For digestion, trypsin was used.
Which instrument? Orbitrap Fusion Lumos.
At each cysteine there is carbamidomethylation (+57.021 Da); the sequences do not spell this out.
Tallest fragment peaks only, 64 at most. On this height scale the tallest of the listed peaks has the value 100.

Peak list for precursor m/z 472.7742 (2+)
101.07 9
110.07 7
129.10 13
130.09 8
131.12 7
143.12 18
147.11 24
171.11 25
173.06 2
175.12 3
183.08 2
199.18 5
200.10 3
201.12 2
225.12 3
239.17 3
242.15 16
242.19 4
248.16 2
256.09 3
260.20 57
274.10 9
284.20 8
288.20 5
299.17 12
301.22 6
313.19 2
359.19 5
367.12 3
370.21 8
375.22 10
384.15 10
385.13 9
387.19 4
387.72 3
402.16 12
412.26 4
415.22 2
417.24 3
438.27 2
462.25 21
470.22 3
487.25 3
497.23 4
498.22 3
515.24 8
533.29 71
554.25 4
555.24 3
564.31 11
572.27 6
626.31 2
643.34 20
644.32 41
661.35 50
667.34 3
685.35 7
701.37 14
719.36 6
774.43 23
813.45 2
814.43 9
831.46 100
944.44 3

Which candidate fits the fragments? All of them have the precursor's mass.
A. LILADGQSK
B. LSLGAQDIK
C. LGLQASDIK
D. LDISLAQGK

(C)
For the b and y ions, the match counts are 2 for A, 6 for B, 12 for C and 2 for D.

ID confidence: near certain
Fragment ions:
- 101.07: Q immonium
- 129.10: y1-H2O
- 130.09: y1-NH3
- 143.12: a2
- 147.11: y1
- 171.11: b2
- 200.10: int QA
- 242.15: int LQ
- 242.19: y2-H2O
- 256.09: int ASD-H2O
- 260.20: y2
- 274.10: int ASD
- 284.20: b3
- 299.17: int GLQ
- 313.19: int LQA
- 370.21: int GLQA
- 375.22: y3
- 387.19: int ASDI
- 387.72: y7++
- 402.16: int QASD
- 462.25: y4
- 533.29: y5
- 643.34: y6-H2O
- 644.32: y6-NH3
- 661.35: y6
- 667.34: b7-H2O
- 685.35: b7
- 774.43: y7
- 813.45: y8-H2O
- 814.43: y8-NH3
- 831.46: y8